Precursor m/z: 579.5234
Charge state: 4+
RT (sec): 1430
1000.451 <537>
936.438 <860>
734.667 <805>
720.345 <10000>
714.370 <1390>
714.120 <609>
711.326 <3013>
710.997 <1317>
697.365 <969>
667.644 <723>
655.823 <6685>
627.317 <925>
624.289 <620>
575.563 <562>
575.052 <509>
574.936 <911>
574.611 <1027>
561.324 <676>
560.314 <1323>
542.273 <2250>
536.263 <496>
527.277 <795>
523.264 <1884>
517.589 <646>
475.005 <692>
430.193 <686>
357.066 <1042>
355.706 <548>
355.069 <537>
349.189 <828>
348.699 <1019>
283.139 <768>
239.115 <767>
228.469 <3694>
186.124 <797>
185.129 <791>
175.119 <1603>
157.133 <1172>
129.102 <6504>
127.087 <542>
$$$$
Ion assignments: y1 +R 175.119, y5 560.314, y6 +H 697.365, y6^2+ 349.189, y9^2+ +EEK 542.273, y16^3+ 624.289, y17^2+ +E 1000.451, y18^3+ +M 710.997, y19^3+ +A 734.667, b2 +IA 185.129, a2 157.133, y18^3+ iso1 711.326
Sequences that fit:
#1 IAMENDDGRTEEEKHSAVQR | 0.90
PTMs: none
Molecular formula: C92H151N31O37S
Calculated mass: 2314.0608 Da
Mass error: +1.6 ppm
Matched intensity: 25%
Cleavages seen: 8 of 19
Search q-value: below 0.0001
Source protein: Ataxin-2-like protein (ATXN2L, Q8WWM7)
Residues: 313-332
Residues the ladder does not order: N5-E11, E12-K14, S16-Q19

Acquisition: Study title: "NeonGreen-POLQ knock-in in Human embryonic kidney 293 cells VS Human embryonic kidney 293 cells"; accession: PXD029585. Source species: Homo sapiens. Pull-down of endogenously NeonGreen-tagged DNA polymerase theta (Polθ) from nuclear extracts of HEK-293T knock-in cells to identify its binding partners, compared with the same beads incubated in extracts of untagged parental HEK cells. The study addresses how Polθ repairs DNA double-strand breaks in mitosis and interacts with homologous recombination proteins; three independent experiments were analysed. The sample: strain: HEK-293T; material: nuclear extract; extract: mNeonGreen-Trap immunoprecipitation. Proteolytic enzyme: trypsin. Mass spectrometer: Orbitrap Exploris 480. Fragmentation method: HCD.